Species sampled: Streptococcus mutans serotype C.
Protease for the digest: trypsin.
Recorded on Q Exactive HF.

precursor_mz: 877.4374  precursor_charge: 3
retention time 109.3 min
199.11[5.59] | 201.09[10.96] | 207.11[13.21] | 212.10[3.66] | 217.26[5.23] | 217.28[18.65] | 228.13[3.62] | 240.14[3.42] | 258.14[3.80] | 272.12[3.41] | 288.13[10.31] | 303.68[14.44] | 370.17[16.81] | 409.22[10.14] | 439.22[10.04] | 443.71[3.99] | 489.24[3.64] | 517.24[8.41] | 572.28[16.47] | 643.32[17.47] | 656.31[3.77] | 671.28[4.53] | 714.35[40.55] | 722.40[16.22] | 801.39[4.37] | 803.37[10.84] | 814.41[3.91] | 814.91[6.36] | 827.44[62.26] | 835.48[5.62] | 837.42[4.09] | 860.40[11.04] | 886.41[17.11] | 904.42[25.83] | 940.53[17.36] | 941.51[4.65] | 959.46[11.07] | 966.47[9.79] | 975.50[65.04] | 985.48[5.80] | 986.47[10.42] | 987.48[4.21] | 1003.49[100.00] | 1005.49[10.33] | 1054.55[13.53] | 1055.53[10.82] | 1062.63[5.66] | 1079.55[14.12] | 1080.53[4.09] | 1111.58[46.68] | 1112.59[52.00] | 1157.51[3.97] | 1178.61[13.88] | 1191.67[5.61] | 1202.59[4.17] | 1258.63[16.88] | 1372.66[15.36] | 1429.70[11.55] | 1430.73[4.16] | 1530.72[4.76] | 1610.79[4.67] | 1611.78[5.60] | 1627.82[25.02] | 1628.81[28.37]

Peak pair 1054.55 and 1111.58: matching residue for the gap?
Gap: 57.03 | Match: glycine (G) | Residue mass: 57.02

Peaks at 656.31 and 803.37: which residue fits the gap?
The gap equals 147.06 and corresponds to phenylalanine (F), which has a residue mass of 147.07.

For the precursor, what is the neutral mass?
Computed: 2629.290 Da. Method: (m/z − 1.00728) × 3.

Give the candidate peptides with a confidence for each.
#1 NGDRVNFTVPTGNFGNILAAYYAR - 90%

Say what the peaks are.
ion	m/z
int. PT	199.11
int. NI	228.13
int. PTGN	370.17
y(3)+	409.22
b(8)-H2O++	443.71
int. PTGNF	517.24
y(4)+	572.28
y(5)+	643.32
b(6)+	656.31
y(6)+	714.35
b(7)+	803.37
y(15)++	814.41
y(15)++ M+1	814.91
y(7)+	827.44
b(8)-H2O+	886.41
b(8)+	904.42
y(8)+	940.53
a(9)+	975.50
b(9)-H2O+	985.48
b(9)-NH3+	986.47
b(9)+	1003.49
y(9)+	1054.55
y(10)+	1111.58
y(10)+ M+1	1112.59
b(12)+	1258.63
b(13)+	1372.66
y(13)+	1429.70
y(15)-NH3+	1610.79
y(15)+	1627.82
y(15)+ M+1	1628.81

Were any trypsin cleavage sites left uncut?
No cut occurred after R4, so the count is 1.

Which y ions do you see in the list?
y3, y4, y5, y6, y7, y8, y9, y10, y13 and y15.

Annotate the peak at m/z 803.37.
The peak at m/z 803.37 is the ion b(7)+, which here means the first 7 residues (NGDRVNF), charge 1+.

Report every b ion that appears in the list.
b6, b7, b8, b9, b12 and b13.